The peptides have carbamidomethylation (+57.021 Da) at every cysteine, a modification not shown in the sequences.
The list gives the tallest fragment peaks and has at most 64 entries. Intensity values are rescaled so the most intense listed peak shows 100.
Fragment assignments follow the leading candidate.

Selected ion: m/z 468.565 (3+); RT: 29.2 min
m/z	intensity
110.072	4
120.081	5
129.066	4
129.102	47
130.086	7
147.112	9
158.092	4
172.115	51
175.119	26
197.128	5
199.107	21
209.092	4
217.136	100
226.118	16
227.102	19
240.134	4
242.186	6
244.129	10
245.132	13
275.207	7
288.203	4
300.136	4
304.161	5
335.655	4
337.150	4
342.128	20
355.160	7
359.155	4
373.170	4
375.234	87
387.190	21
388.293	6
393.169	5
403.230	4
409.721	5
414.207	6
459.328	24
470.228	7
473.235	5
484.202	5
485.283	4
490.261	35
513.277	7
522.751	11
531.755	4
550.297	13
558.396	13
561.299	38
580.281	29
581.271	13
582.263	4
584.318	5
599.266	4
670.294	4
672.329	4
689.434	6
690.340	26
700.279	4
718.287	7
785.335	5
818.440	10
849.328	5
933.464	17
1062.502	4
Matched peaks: 175.119 y1 +R; 288.203 y2 +L; 375.234 y3 +S; 490.261 y4 +D; 561.299 y5 +A; 690.340 y6 +E; 818.440 y7 +K; 409.721 y7^2+; 933.464 y8 +D; 1062.502 y9 +E; 531.755 y9^2+; 580.281 y10^2+ +P; 387.190 y10^3+; 245.132 b2 +ML; 158.092 y1-17; 473.235 y4-17; 672.329 y6-18; 522.751 y9-18^2+; 217.136 a2; 199.107 int PE-28; 209.092 int PE-18; 227.102 int PE; 244.129 int DK; 342.128 int PED; 355.160 int EDK-18; 373.170 int EDK; 599.266 int PEDKE
Candidate: MLPEDKEADSLR 99%
Modifications: none
Formula: C58H98N16O22S
Monoisotopic mass: 1402.6762 Da
Bond coverage: 10 of 11
Order not shown by the fragments: M1-L2

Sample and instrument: Source organism: Homo sapiens. The data were collected using HCD fragmentation.